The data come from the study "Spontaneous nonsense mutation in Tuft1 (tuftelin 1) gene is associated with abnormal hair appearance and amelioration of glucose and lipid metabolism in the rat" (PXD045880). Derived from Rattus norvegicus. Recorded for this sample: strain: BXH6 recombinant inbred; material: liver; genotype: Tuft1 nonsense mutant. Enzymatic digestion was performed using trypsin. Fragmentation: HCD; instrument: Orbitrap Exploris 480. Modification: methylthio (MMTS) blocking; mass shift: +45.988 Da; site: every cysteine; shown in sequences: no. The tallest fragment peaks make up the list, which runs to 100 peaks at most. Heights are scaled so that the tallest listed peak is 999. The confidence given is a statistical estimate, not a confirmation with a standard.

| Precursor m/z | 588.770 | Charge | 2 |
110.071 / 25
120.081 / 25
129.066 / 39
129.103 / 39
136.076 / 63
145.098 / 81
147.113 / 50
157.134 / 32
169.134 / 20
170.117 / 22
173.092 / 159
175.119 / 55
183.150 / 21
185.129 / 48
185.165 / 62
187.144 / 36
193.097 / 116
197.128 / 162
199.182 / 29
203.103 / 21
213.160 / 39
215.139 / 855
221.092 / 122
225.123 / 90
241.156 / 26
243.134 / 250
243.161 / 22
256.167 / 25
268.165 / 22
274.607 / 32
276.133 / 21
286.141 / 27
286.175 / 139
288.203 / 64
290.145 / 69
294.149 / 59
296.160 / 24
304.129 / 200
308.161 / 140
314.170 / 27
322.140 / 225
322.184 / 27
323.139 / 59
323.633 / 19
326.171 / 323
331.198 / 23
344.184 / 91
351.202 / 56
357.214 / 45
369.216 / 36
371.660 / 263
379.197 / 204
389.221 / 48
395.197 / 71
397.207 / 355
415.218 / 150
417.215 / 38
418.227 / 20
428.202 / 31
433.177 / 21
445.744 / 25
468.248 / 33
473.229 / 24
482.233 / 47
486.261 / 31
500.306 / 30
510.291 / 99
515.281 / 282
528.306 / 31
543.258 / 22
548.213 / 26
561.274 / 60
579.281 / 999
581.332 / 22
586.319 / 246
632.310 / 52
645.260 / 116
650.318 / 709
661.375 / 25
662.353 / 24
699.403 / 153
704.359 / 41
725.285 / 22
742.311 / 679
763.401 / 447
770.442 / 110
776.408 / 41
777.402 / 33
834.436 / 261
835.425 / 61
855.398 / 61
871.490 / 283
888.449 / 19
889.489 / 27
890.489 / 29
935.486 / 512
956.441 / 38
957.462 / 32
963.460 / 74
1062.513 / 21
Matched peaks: y1 +R 175.119; y4 +HCS 548.213; y5 +P 645.260; y6 +P 742.311; y6++ 371.660; y7 +L 855.398; y7++ 428.202; y8 +T 956.441; b2 +GY 221.092; b3 +T 322.140; y6-NH3 725.285; b3-H2O 304.129; b4-H2O 417.215; a2 193.097; a3 294.149; imm H 110.071; imm Y 136.076
First choice: GYTLPPHCSR (0.99)
PTMs: only the fixed ones | Calculated monoisotopic mass: 1175.5216 Da | Intensity explained: 19% | Cleavages seen: 6 of 9 | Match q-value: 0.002 | From protein: Creatine kinase M-type (Ckm, P00564) | Species: Rattus norvegicus | Residues whose order the peaks leave open: G1-Y2, H7-S9
Likely also present: EITALAPSTM[Oxidation]K, charge 2, m/z 589.31; its peaks: y1 147.113; b2 243.134; b3 344.184; y3 395.197; b4 415.218; b5 528.306; y5 579.281; y6 650.318; y7 763.401; y8 834.436; y9 935.486